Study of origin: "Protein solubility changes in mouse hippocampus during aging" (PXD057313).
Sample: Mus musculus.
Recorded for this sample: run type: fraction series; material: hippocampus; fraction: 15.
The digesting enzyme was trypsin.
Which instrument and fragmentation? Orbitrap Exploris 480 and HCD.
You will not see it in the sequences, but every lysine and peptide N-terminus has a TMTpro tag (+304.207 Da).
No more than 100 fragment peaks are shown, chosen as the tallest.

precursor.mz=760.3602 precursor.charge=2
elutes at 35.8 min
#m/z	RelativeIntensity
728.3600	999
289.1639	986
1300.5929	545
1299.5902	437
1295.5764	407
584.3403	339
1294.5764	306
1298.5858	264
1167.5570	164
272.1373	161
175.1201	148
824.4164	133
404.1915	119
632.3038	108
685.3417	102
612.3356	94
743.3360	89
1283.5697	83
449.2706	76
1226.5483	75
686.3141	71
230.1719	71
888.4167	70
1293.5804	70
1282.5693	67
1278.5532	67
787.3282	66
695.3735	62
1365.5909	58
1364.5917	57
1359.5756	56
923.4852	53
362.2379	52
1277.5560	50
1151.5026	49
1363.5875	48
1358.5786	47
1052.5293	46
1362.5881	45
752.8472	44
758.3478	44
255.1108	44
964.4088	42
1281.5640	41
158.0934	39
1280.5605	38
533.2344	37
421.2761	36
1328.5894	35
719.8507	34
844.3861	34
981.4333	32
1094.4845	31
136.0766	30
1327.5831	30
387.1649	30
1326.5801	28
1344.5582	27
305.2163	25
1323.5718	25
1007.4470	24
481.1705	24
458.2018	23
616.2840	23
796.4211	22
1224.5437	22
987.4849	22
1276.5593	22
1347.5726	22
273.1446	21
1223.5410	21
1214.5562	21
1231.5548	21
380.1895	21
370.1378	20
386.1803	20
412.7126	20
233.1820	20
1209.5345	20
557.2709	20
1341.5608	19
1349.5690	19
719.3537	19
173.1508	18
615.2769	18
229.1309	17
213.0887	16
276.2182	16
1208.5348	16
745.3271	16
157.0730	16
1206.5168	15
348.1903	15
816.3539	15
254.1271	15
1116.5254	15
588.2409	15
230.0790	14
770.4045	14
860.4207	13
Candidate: GSYM[+15.9949]EVEDNR (0.99)
Mods: oxidation on M4
Calculated monoisotopic mass: 1518.6945 Da
Error: +7.5 ppm
Bond coverage: 8 of 9
Protein match: Aquaporin-4 (Aqp4, P55088)
Position in protein: 275-284
Taxon: Mus musculus
Observed mass: 1518.706 Da
Order not shown by the fragments: M4-E5
Peaks accounted for: 728.3600 is prec-CH4SO(2+); 289.1639 is y2; 584.3403 is a3; 1167.5570 is b8-CH4SO; 272.1373 is y2-NH3; 175.1201 is y1; 824.4164 is b5-CH4SO; 404.1915 is y3; 632.3038 is y5; 612.3356 is b3; 743.3360 is y6-H2O; 449.2706 is b2; 888.4167 is b5; 695.3735 is b4-CH4SO; 923.4852 is b6-CH4SO; 362.2379 is b1; 1052.5293 is b7-CH4SO; 158.0934 is y1-NH3; 533.2344 is y4; 421.2761 is a2; 1328.5894 is b9-H2O+i; 844.3861 is y7-CH4SO; 1094.4845 is y9-CH4SO; 136.0766 is Y immonium; 1327.5831 is b9-H2O; 387.1649 is y3-NH3; 305.2163 is whole tag; 1007.4470 is y8-CH4SO; 987.4849 is b6; 1231.5548 is b8; 386.1803 is y3-H2O; 615.2769 is y5-NH3; 1116.5254 is b7; 860.4207 is a5